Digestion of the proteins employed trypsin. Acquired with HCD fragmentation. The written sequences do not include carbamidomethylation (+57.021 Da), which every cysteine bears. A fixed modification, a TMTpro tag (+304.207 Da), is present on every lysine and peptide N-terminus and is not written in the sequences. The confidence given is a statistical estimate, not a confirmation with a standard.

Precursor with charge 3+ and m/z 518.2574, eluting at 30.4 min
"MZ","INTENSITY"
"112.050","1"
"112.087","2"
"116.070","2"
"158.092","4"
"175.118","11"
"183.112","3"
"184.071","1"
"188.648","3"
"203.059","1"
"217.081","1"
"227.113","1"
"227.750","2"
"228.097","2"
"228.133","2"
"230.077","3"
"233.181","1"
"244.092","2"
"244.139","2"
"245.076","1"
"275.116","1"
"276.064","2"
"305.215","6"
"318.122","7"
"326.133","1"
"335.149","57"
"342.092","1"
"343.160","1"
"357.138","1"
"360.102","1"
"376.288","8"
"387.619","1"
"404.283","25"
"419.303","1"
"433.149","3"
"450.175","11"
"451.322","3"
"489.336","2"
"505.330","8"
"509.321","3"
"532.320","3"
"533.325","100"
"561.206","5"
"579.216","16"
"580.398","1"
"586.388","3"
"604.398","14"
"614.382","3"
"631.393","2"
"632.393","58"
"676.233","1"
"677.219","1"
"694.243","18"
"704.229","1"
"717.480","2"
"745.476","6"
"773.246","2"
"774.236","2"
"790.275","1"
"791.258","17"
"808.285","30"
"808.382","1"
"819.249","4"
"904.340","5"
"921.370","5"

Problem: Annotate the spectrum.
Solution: 112.087 immonium R-17, 158.092 y1-17, 175.118 y1, 217.081 y3-17(2+), 228.133 int LN, 230.077 int ND, 245.076 int DE, 276.064 int DC, 305.215 whole tag, 318.122 y2-17, 335.149 y2, 342.092 int DED-18, 343.160 int LND, 360.102 int DED, 376.288 a1, 404.283 b1, 433.149 y3-17, 450.175 y3, 505.330 a2, 533.325 b2, 561.206 y4-18, 579.216 y4, 604.398 a3, 614.382 b3-18, 632.393 b3, 676.233 y5-18, 677.219 y5-17, 694.243 y5, 717.480 a4, 745.476 b4, 790.275 y6-18, 791.258 y6-17, 808.285 y6, 904.340 y7-17, 921.370 y7

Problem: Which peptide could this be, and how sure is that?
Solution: VEVLNDEDCR - 99%

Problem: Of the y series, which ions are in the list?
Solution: y1, y2, y3, y4, y5, y6 and y7.